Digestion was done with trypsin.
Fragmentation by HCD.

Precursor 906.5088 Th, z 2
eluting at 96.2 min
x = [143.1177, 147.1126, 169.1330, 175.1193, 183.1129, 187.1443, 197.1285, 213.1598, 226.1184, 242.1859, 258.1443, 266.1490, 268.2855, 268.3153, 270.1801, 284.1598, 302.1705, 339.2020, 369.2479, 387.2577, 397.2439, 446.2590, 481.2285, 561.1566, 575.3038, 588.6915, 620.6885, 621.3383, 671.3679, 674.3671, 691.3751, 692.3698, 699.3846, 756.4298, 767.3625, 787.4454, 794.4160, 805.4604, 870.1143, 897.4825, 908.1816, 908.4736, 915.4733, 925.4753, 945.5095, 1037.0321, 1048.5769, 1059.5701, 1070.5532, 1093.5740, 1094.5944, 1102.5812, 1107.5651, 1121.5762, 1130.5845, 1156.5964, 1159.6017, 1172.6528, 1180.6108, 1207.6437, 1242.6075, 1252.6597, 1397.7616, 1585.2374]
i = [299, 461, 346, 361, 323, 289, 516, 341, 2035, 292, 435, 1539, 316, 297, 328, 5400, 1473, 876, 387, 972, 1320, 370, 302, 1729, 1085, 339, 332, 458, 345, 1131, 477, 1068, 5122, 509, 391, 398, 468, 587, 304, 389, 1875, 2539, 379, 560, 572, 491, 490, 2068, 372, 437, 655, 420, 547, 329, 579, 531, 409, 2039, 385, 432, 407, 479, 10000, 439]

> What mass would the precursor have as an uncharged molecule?
It comes to 1811.003 Da, via (m/z − 1.00728) × 2.

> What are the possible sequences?
ISTLPQLNSALVQ[Deamidated]DLAK (99%)

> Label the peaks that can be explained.
147.1126: y1 +K
446.2590: y4 +DLA
575.3038: y5 +Q[Deamidated]
674.3671: y6 +V
787.4454: y7 +L
1059.5701: y10 +NSA
1172.6528: y11 +L
1397.7616: y13 +PQ
699.3846: y13++
302.1705: b3 +IST
183.1129: b2-H2O
284.1598: b3-H2O
397.2439: b4-H2O
213.1598: internal LV
226.1184: internal PQ
339.2020: internal LPQ